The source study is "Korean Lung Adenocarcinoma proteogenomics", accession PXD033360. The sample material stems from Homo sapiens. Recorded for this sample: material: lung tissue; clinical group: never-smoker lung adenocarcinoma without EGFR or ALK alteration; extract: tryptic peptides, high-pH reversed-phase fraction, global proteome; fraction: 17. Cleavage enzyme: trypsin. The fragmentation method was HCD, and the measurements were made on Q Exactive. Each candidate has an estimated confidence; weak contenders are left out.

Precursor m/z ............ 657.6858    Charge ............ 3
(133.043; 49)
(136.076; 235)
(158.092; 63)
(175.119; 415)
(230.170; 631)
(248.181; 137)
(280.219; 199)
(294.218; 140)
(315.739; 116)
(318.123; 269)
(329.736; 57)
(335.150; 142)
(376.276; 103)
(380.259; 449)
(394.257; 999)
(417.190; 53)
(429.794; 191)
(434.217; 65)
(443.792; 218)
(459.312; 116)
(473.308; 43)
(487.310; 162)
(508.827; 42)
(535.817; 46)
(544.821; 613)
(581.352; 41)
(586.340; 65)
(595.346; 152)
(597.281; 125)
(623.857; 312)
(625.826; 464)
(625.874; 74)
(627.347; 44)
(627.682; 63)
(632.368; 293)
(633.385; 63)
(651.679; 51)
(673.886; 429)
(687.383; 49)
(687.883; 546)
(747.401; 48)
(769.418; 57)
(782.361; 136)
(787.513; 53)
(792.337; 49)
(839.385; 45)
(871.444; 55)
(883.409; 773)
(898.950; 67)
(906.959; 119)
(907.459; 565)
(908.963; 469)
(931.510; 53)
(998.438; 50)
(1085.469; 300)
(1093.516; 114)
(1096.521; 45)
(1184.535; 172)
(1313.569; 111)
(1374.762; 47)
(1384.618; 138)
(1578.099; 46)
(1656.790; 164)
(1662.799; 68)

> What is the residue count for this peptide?
13 amino acid residues.

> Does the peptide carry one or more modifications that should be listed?
Yes. On the peptide: a TMT 6/10/11-plex tag on the N-terminus, a TMT 6/10/11-plex tag on K1 and carbamidomethylation on C12.

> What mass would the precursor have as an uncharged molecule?
1970.036 Da, where the mass equals 3 times (m/z − 1.00728).

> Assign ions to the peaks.
b3 2+ = 394.26, y7 = 883.41, intact tag = 230.17, b6 2+ = 544.82, b9 2+ = 687.88, y1 = 175.12, b8 2+ = 623.86, y9 = 1085.47, y2-NH3 = 318.12, immonium Y = 136.08, b4 2+ = 443.79, y10 = 1184.54, b5 2+ = 487.31, b7 2+ = 595.35, y2 = 335.15, b1 2+ = 294.22, y12 = 1384.62, y6 = 782.36, y4 = 597.28, y11 = 1313.57, y3 = 434.22, b7-H2O 2+ = 586.34, y1-NH3 = 158.09, b10 2+ = 769.42, b2 2+ = 329.74, b3 = 787.51, y3-NH3 = 417.19, precursor-H2O 3+ = 651.68, y8 = 998.44, immonium C(cam) = 133.04, b9 = 1374.76, b6-H2O 2+ = 535.82

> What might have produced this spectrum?
[TMT6plex]-K[TMT6plex]AEVSDTGQYVC[Carbamidomethyl]R, high, 99%

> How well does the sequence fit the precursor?
Expected m/z 657.6838; deviation +3.0 ppm.

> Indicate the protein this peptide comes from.
Hemicentin-1 (HMCN1, Q96RW7), residues 3119 to 3131.

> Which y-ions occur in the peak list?
y1, y2, y3, y4, y6, y7, y8, y9, y10, y11 and y12.

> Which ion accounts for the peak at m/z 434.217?
The ion y3 gives the peak at m/z 434.217; it corresponds to the last 3 residues (VCR), charge 1+.